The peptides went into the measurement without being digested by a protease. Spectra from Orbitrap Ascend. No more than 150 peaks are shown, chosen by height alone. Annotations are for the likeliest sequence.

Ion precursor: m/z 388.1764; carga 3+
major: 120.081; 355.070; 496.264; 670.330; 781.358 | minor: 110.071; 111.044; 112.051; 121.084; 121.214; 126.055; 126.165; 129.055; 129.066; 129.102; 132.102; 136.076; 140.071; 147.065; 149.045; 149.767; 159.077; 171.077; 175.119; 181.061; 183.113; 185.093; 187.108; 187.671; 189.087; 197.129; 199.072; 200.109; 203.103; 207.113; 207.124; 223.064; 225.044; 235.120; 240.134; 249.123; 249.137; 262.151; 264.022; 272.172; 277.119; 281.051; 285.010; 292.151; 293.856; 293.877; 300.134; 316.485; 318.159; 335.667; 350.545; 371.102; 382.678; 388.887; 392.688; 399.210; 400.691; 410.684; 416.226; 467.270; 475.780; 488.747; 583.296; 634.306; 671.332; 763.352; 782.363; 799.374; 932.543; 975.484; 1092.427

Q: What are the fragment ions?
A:
110.071,imm H
120.081,imm F
121.084,imm F 13C
175.119,y1
185.093,int. SP
189.087,a2
199.072,b2-H2O
200.109,y3++
207.124,int. PH-CO
235.120,int. PH
249.123,int. FE-CO
262.151,y2
277.119,int. FE
292.151,y5++
335.667,y6++
399.210,y3
496.264,y4
583.296,y5
670.330,y6
671.332,y6 13C
781.358,y7-H2O
782.363,y7-H2O 13C
799.374,y7

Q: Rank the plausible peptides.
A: ESFESSPHSR (near certain, 99%)

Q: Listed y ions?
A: y1, y2, y3, y4, y5, y6 and y7.

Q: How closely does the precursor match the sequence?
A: m/z calculated: 388.1756. Resulting error: +2.0 ppm.

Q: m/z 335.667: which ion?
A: What appears at m/z 335.667 is y6++, namely the last 6 residues (SSPHSR), charge 2+.